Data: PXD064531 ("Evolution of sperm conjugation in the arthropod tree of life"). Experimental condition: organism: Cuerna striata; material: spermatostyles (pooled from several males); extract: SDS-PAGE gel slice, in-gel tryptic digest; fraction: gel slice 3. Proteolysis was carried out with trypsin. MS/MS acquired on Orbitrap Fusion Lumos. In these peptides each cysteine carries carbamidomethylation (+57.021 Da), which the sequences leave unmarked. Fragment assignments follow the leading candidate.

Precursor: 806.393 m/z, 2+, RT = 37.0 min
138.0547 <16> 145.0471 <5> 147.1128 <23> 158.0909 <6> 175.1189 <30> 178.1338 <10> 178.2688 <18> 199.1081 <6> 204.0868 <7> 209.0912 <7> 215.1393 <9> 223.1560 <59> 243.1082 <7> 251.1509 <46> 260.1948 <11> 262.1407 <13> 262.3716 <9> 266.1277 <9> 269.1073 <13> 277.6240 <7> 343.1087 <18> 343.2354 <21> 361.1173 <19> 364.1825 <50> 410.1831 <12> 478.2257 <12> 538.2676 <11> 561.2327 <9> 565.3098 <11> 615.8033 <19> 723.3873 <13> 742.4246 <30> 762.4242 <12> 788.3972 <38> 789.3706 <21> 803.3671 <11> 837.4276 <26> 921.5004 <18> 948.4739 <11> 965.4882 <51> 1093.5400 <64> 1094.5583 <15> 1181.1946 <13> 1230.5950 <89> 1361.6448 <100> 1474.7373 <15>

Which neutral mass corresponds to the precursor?
1610.771 Da, which is the difference m/z − 1.00728 multiplied by 2.

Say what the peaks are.
175.12 (y1 +R), 565.31 (y5), 723.39 (y7 +SA), 837.43 (y8 +N), 965.49 (y9 +Q), 1093.54 (y10 +Q), 1230.60 (y11 +H), 615.80 (y11++), 1361.64 (y12 +M), 1474.74 (y13 +L), 251.15 (b2 +HL), 158.09 (y1-NH3), 538.27 (y10-H2O++), 364.18 (b3-H2O), 223.16 (a2), 243.11 (internal-QN), 266.13 (internal-HQ), 269.11 (internal-MH)

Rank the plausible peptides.
HLMHQQNSAGYVAR 99%